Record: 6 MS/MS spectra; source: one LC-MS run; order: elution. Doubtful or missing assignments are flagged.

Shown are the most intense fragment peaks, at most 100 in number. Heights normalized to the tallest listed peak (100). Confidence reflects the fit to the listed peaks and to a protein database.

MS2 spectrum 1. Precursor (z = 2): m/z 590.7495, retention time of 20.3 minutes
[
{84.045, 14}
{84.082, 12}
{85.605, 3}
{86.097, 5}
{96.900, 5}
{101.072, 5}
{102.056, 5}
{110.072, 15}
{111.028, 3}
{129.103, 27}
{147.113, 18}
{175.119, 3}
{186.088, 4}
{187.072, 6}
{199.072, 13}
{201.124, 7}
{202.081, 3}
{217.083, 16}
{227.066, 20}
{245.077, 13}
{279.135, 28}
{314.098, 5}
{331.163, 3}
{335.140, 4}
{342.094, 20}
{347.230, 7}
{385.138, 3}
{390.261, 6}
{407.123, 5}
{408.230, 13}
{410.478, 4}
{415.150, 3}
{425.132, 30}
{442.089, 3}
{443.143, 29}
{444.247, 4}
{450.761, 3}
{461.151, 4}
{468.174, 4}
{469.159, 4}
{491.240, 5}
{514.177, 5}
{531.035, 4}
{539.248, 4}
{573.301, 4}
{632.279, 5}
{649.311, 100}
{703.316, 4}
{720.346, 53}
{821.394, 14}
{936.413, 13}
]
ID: EDDTAGTRMQG (secure)
Modifications: none | Precursor error: +1.6 ppm | Species: Mus musculus | Termini: one end was not made by the enzyme
Fragment assignments: imm E-H2O = 84.045, imm Q = 101.072, a1+ = 102.056, y2-H2O+ = 186.088, y2-NH3+ = 187.072, a2+ = 217.083, b2-H2O+ = 227.066, b2+ = 245.077, int. TAGT = 331.163, y3+ = 335.140, b3-H2O+ = 342.094, b4-H2O+ = 443.143, b4+ = 461.151, y4+ = 491.240, b5-H2O+ = 514.177, y6-NH3+ = 632.279, y6+ = 649.311, y7-NH3+ = 703.316, y7+ = 720.346, y8+ = 821.394, y9+ = 936.413

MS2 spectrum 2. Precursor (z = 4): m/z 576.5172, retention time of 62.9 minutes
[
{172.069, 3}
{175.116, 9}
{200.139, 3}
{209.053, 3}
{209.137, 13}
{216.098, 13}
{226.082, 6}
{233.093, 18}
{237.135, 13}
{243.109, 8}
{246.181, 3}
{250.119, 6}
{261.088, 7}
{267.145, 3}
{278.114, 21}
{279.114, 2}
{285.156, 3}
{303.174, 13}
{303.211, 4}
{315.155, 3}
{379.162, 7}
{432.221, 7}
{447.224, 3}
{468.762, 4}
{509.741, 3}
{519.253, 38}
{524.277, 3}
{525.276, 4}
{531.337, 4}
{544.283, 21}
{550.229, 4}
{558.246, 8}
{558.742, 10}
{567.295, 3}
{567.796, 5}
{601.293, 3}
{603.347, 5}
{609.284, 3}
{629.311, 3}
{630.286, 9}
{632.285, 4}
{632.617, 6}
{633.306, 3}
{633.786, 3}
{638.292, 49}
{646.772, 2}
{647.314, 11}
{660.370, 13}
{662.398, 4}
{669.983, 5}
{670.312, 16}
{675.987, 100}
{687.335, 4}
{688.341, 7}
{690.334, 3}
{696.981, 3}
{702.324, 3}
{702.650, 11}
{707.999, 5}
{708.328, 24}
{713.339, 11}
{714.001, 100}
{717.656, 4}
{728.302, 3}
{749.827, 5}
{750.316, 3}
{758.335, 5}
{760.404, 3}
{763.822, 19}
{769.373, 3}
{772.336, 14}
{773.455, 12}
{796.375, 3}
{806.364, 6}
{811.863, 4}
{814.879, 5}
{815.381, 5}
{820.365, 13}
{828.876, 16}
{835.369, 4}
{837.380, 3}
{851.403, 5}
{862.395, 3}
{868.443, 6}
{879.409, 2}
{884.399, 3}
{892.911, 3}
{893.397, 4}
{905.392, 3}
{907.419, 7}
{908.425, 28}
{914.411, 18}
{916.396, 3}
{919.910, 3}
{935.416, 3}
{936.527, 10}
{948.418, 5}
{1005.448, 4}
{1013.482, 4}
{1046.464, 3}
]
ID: YNISREDC[Carbamidomethyl]DRYALQSQ[Deamidated]QR (favoured); alternatively YNISREDC[Carbamidomethyl]DRYALQSQQ[Deamidated]R (outside chance)
The fragments leave the site open.
Species: Mus musculus
Fragment assignments (best match): y1+ = 175.116, int. QS = 216.098, a2+ = 250.119, b2-NH3+ = 261.088, b2+ = 278.114, y2+ = 303.174, y5-H2O++ = 315.155, y3+ = 432.221, y4+ = 519.253, y9-NH3++ = 567.295, y14+++ = 609.284, y5-NH3+ = 630.286, y15+++ = 638.292, b10-NH3++ = 646.772, y5+ = 647.314, y16+++ = 675.987, y11++ = 713.339, y17+++ = 714.001, b11-NH3++ = 728.302, y6+ = 760.404, b12-NH3++ = 763.822, b12++ = 772.336, b13-NH3++ = 820.365, b13++ = 828.876, y13++ = 835.369, b14-NH3++ = 884.399, b14++ = 892.911, y15-NH3++ = 948.418, y16++ = 1013.482

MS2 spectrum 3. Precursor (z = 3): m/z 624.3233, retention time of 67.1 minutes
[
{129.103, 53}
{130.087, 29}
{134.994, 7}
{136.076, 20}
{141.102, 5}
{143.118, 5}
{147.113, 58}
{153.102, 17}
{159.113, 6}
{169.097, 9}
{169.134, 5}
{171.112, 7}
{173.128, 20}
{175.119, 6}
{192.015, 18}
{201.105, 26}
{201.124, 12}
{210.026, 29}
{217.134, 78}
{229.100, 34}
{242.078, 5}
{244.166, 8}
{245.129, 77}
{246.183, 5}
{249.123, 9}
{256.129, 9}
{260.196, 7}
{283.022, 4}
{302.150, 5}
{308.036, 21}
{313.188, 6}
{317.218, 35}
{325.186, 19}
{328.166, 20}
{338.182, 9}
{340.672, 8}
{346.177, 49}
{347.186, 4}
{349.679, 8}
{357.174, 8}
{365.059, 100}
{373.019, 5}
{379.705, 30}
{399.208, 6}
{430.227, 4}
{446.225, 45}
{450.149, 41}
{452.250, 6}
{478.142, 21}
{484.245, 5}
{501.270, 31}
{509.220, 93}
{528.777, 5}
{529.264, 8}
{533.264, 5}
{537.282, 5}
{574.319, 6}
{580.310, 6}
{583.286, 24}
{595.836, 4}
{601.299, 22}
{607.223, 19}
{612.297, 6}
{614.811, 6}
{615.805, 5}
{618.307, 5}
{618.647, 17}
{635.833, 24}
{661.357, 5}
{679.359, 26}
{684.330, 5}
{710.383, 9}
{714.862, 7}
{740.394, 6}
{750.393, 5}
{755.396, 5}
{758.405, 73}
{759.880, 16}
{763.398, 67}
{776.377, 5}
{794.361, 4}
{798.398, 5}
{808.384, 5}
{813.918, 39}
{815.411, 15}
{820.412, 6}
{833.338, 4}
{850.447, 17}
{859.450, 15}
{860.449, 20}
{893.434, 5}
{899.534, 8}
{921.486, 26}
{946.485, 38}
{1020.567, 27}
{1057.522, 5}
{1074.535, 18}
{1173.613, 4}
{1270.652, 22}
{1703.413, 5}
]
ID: PFTPASPVQSTPSKPSDK (secure)
Modifications: none | Precursor error: +0.4 ppm | Species: Mus musculus
Fragment assignments: y1-H2O+ = 129.103, y1-NH3+ = 130.087, int. PA-CO = 141.102, y1+ = 147.113, int. PA = 169.097, a2+ = 217.134, b2+ = 245.129, int. FT = 249.123, int. PAS = 256.129, int. PSK = 313.188, int. PVQ = 325.186, b3-H2O+ = 328.166, b3+ = 346.177, int. TPAS = 357.174, y7++ = 379.705, y8++ = 430.227, y4+ = 446.225, int. PASPV = 452.250, y10-H2O++ = 528.777, y10-NH3++ = 529.264, y5+ = 574.319, int. PASPVQ = 580.310, b6-H2O+ = 583.286, b6+ = 601.299, int. PSKPSD = 612.297, p-NH3+++ = 618.647, y12++ = 635.833, y6+ = 661.357, y13++ = 679.359, y14++ = 714.862, y7-H2O+ = 740.394, y7+ = 758.405, y15++ = 763.398, y16++ = 813.918, y8+ = 859.450, y9+ = 946.485, y10-NH3+ = 1057.522, y10+ = 1074.535, y11+ = 1173.613, y12+ = 1270.652

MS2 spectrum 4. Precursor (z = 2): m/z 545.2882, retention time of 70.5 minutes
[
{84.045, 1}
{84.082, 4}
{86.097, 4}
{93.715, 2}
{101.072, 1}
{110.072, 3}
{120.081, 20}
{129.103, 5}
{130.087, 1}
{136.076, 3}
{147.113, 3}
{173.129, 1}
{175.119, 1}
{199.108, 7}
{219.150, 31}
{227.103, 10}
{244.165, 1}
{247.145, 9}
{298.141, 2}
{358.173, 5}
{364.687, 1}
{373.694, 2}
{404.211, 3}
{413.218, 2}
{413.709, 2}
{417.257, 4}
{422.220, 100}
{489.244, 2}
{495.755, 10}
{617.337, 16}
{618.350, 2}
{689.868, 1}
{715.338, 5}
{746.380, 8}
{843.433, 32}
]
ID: VFPEAENRK (secure)
Modifications: none | Precursor error: +0.4 ppm | Species: Mus musculus | Termini: one end was not made by the enzyme
Fragment assignments: imm E-H2O = 84.045, imm K-NH3 = 84.082, imm F = 120.081, y1-H2O+ = 129.103, y1-NH3+ = 130.087, y1+ = 147.113, int. PE-CO = 199.108, a2+ = 219.150, int. PE = 227.103, b2+ = 247.145, int. PEA = 298.141, y6-H2O++ = 364.687, y6++ = 373.694, y7-H2O++ = 413.218, y7-NH3++ = 413.709, y3+ = 417.257, y7++ = 422.220, y8++ = 495.755, y5+ = 617.337, y6+ = 746.380, y7+ = 843.433

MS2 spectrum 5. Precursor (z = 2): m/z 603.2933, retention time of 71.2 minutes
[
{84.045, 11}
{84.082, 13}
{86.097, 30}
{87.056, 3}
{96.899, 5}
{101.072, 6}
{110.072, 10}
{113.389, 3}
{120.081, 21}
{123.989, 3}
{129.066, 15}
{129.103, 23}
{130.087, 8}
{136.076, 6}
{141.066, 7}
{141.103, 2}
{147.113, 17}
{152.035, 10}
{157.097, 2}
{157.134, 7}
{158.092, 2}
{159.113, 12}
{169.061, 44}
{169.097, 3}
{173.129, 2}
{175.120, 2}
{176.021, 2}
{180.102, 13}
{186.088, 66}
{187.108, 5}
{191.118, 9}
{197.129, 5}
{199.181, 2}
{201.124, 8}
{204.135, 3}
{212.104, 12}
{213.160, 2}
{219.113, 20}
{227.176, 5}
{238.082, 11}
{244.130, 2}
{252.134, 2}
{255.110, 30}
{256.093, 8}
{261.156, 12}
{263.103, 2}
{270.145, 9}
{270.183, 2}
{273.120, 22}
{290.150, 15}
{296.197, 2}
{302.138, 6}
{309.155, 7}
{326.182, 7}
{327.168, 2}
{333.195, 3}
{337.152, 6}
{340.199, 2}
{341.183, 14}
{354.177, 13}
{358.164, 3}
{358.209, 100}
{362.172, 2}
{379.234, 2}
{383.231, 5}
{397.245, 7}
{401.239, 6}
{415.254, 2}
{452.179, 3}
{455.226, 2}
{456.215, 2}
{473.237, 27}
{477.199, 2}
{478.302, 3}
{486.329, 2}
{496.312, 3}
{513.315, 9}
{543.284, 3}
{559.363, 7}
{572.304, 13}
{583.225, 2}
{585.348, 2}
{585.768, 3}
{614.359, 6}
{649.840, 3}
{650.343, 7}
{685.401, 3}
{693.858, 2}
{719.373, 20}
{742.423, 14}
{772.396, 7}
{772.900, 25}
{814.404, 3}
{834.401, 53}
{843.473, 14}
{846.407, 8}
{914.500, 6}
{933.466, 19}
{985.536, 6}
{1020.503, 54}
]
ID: GQSVDFVDPNK (secure)
Modifications: none | Precursor error: -0.3 ppm | Species: Mus musculus | Termini: one end was not made by the enzyme
Fragment assignments: imm Q-NH3 = 84.045, imm K-NH3 = 84.082, imm N = 87.056, imm Q = 101.072, imm F = 120.081, y1-H2O+ = 129.103, y1-NH3+ = 130.087, y1+ = 147.113, a2+ = 158.092, int. SV-CO = 159.113, b2-NH3+ = 169.061, int. SV-H2O = 169.097, b2+ = 186.088, int. SV = 187.108, int. PN = 212.104, y2-NH3+ = 244.130, b3-H2O+ = 255.110, b3-NH3+ = 256.093, y2+ = 261.156, int. DF = 263.103, b3+ = 273.120, int. SVD = 302.138, y3-H2O+ = 340.199, y3-NH3+ = 341.183, b4-H2O+ = 354.177, y3+ = 358.209, int. VDF = 362.172, y4-H2O+ = 455.226, y4+ = 473.237, int. DFVD = 477.199, y5+ = 572.304, y6+ = 719.373, y7+ = 834.401, y8+ = 933.466, y9+ = 1020.503

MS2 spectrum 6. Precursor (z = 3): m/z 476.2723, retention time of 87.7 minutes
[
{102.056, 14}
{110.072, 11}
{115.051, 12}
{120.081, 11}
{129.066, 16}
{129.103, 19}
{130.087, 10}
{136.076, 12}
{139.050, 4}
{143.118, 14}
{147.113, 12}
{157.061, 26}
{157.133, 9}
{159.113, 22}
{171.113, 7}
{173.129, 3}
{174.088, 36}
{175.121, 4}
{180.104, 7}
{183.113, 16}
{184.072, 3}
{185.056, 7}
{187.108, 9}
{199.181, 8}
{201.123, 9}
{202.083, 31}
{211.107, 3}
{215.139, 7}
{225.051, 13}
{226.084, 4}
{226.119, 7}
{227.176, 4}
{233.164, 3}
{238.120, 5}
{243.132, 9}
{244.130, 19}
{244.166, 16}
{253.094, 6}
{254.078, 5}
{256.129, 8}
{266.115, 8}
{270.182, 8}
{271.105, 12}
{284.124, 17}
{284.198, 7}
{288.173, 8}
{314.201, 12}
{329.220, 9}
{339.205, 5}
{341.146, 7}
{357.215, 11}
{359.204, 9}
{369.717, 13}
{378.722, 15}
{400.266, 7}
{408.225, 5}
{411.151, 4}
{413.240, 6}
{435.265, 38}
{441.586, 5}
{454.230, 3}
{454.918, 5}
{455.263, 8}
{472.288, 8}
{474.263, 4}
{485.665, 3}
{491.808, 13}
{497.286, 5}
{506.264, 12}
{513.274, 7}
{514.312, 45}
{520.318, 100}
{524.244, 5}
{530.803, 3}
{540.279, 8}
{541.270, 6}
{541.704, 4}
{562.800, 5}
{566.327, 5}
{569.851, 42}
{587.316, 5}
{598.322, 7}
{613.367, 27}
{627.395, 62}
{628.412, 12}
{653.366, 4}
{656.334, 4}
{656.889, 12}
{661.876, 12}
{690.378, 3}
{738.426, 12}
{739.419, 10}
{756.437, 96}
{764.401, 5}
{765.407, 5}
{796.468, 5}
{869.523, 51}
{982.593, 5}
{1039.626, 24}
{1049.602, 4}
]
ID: NSSVGLIQ[Deamidated]LNRPK (secure)
Modifications: deamidation on Q8 | Precursor error: +0.8 ppm
Fragment assignments: y1-H2O+ = 129.103, y1-NH3+ = 130.087, int. GL-CO = 143.118, y1+ = 147.113, int. SV-CO = 159.113, int. GL = 171.113, a2+ = 174.088, b2-H2O+ = 184.072, b2-NH3+ = 185.056, int. SV = 187.108, int. LI-CO = 199.181, b2+ = 202.083, int. SVG-H2O = 226.119, int. LI = 227.176, int. SVG = 244.130, y2+ = 244.166, int. VGL = 270.182, b3-H2O+ = 271.105, int. GLI = 284.198, y5++ = 314.201, int. SVGL = 357.215, y6++ = 378.722, y3+ = 400.266, int. GLIQ[Deamidated] = 413.240, y7++ = 435.265, y8++ = 491.808, y4-NH3+ = 497.286, y4+ = 514.312, y9++ = 520.318, b6-H2O+ = 540.279, y10++ = 569.851, y11++ = 613.367, y5+ = 627.395, b7-H2O+ = 653.366, y12++ = 656.889, y6+ = 756.437, y7+ = 869.523, y9+ = 1039.626

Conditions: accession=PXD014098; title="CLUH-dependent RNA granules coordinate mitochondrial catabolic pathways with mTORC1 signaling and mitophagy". This sample is of Mus musculus origin. The study asks how the mRNA-binding protein CLUH organises mitochondrial metabolism in liver cells in response to nutrients. Label-free proteomics compared primary hepatocytes from liver-specific Cluh knockout mice and wild-type littermates, under basal glucose-rich medium and after 2 h of HBSS starvation. Conditions of this sample: material: primary hepatocytes; genotype: liver-specific Cluh knockout. Cleavage enzyme: trypsin. Note that the data were acquired on Q Exactive with HCD fragmentation.